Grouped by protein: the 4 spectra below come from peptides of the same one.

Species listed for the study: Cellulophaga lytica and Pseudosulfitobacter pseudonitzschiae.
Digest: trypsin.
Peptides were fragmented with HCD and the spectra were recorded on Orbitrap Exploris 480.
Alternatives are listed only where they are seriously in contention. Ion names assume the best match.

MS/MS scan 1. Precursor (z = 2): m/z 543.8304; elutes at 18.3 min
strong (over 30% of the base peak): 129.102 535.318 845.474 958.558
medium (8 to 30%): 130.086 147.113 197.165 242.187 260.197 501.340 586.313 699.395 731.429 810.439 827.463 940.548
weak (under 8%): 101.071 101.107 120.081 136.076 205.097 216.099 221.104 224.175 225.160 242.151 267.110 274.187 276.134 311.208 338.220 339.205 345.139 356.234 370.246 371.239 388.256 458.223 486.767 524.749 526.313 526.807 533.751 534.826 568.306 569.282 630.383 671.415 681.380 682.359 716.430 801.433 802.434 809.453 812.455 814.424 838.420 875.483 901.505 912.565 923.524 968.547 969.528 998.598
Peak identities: 147.113 -> y1 +K | 260.197 -> y2 +L | 388.256 -> y3 +Q | 501.340 -> y4 +L | 630.383 -> y5 +E | 731.429 -> y6 +T | 845.474 -> y7 +N | 958.558 -> y8 +L | 242.187 -> b2 +KL | 356.234 -> b3 +N | 827.463 -> b7 | 940.548 -> b8 +L | 129.102 -> y1-H2O | 130.086 -> y1-NH3 | 370.246 -> y3-H2O | 224.175 -> b2-H2O | 225.160 -> b2-NH3 | 338.220 -> b3-H2O | 339.205 -> b3-NH3 | 568.306 -> b5-H2O | 809.453 -> b7-H2O | 810.439 -> b7-NH3 | 923.524 -> b8-NH3 | 101.107 -> a1 | 534.826 -> precursor-H2O 2+ | 535.318 -> precursor-NH3 2+ | 216.099 -> NT internal | 242.151 -> LQ internal | 345.139 -> NTE internal | 458.223 -> LNTE internal | 101.071 -> imm. Q
Likeliest peptide: KLNTELQLK [0.99]

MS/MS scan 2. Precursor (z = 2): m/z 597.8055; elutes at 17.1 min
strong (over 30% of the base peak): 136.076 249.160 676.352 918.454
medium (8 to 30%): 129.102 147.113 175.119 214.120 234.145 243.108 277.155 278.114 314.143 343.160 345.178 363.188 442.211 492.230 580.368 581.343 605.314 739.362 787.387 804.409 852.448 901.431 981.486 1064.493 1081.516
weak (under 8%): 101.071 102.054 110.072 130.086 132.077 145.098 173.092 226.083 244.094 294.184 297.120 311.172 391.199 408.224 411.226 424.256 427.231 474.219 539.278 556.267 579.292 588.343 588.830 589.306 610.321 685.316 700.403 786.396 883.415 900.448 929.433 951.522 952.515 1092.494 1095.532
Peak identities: 147.113 -> y1 +K | 234.145 -> y2 +S | 363.188 -> y3 +E | 492.230 -> y4 +E | 605.314 -> y5 +L | 676.352 -> y6 +A | 804.409 -> y7 +Q | 918.454 -> y8 +N | 1081.516 -> y9 +Y | 277.155 -> b2 +LY | 391.199 -> b3 +N | 129.102 -> y1-H2O | 130.086 -> y1-NH3 | 345.178 -> y3-H2O | 474.219 -> y4-H2O | 786.396 -> y7-H2O | 787.387 -> y7-NH3 | 900.448 -> y8-H2O | 901.431 -> y8-NH3 | 1064.493 -> y9-NH3 | 249.160 -> a2 | 243.108 -> NQ internal | 278.114 -> YN internal | 427.231 -> NQAL internal | 101.071 -> imm. Q | 102.054 -> imm. E | 136.076 -> imm. Y
Likeliest peptide: LYNQALEESK [0.99]
Further peaks fit a co-eluting peptide: VNEIEAYQTK/2 at m/z 597.80, with 214.120 -> b2 | 343.160 -> b3 | 610.321 -> y5 | 739.362 -> y6 | 852.448 -> y7 | 981.486 -> y8 | 1095.532 -> y9

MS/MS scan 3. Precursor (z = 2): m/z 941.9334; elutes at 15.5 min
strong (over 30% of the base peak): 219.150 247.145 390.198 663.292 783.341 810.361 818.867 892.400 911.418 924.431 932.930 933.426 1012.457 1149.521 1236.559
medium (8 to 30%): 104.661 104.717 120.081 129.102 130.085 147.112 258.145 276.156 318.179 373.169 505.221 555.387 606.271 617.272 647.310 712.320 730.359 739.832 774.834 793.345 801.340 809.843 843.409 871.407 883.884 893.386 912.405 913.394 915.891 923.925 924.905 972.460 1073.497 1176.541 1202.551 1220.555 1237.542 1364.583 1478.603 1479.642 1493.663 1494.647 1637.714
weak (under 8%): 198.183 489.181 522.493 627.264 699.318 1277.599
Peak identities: 147.112 -> y1 +K | 276.156 -> y2 +E | 390.198 -> y3 +N | 505.221 -> y4 +D | 606.271 -> y5 +T | 663.292 -> y6 +G | 810.361 -> y7 +F | 911.418 -> y8 +T | 1012.457 -> y9 +T | 1149.521 -> y10 +H | 1236.559 -> y11 +S | 1364.583 -> y12 +Q | 739.832 -> y13 2+ +N | 783.341 -> y14 2+ +S | 818.867 -> y15 2+ +A | 892.400 -> y16 2+ +F | 247.145 -> b2 +VF | 318.179 -> b3 +A | 647.310 -> b6 +SNQ | 871.407 -> b8 +SH | 972.460 -> b9 +T | 1073.497 -> b10 +T | 1220.555 -> b11 +F | 1277.599 -> b12 +G | 1493.663 -> b14 +TD | 129.102 -> y1-H2O | 130.085 -> y1-NH3 | 258.145 -> y2-H2O | 373.169 -> y3-NH3 | 793.345 -> y7-NH3 | 893.386 -> y8-H2O | 774.834 -> y14-NH3 2+ | 809.843 -> y15-H2O 2+ | 883.884 -> y16-NH3 2+ | 1202.551 -> b11-H2O | 219.150 -> a2 | 843.409 -> a8 | 932.930 -> precursor-H2O 2+ | 933.426 -> precursor-NH3 2+ | 120.081 -> imm. F
Likeliest peptide: VFASNQSHTTFGTDNEK [0.99]

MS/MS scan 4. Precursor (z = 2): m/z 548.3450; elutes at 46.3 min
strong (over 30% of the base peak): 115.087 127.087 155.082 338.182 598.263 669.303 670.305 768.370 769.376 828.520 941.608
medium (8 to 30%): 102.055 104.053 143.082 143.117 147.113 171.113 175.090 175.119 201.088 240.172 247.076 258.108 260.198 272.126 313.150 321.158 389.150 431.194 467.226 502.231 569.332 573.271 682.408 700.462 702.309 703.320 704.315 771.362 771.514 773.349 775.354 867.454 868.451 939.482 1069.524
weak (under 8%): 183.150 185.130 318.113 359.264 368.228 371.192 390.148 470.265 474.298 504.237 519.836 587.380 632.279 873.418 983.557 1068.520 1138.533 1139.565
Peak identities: 147.113 -> y1 +K | 260.198 -> y2 +L | 359.264 -> y3 +V | 474.298 -> y4 +D | 587.380 -> y5 +L | 700.462 -> y6 +L | 828.520 -> y8 +GA | 941.608 -> y9 +I | 519.836 -> y10 2+ +P | 155.082 -> b2 +GP | 127.087 -> a2 | 240.172 -> a3
Likeliest peptide: GPIGALLDVLK [0.99]
Further peaks fit a co-eluting peptide: AADMIAEAVVAMEYR/3 at m/z 547.27, with 143.082 -> b2 | 175.119 -> y1 | 258.108 -> b3 | 338.182 -> y2 | 389.150 -> b4 | 467.226 -> y3 | 502.231 -> b5 | 573.271 -> b6 | 598.263 -> y4 | 669.303 -> y5 | 768.370 -> y6 | 773.349 -> b8

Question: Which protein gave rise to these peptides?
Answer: histidine kinase (Celly_3142, F0RE04, Cellulophaga lytica).

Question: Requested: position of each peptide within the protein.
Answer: LYNQALEESK (116-125), KLNTELQLK (433-441), GPIGALLDVLK (472-482), VFASNQSHTTFGTDNEK (625-641).

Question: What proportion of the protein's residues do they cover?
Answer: 47 of 688 residues, which is 7%.